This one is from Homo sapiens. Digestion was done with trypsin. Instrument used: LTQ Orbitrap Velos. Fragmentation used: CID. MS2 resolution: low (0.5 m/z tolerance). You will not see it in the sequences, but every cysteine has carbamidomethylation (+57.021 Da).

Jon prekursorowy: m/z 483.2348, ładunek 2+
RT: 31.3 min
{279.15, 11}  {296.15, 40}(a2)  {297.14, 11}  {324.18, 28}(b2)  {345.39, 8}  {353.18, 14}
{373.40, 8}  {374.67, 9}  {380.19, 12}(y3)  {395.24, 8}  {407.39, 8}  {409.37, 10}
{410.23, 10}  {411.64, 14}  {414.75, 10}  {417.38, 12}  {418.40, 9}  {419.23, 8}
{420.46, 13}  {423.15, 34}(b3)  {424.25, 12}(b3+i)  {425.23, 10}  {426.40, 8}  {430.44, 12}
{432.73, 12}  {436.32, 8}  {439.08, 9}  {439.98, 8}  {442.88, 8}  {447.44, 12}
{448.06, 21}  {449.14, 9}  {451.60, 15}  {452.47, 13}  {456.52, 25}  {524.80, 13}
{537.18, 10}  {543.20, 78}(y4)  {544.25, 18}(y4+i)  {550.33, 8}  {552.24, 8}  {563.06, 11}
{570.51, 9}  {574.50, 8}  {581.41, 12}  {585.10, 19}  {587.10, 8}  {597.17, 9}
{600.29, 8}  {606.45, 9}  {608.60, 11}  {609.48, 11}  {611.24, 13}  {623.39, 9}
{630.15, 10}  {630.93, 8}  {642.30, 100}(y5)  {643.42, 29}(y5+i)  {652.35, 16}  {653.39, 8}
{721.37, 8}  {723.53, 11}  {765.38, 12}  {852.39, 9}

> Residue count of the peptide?
Number of residues: 7.

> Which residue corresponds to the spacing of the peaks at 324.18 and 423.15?
Taking the difference yields 98.97, in agreement with valine (V), residue mass 99.07.

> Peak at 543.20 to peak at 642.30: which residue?
The gap is 99.10, which matches valine (V), residue mass 99.07.

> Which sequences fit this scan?
CYVYQAR(+6.02) [0.85]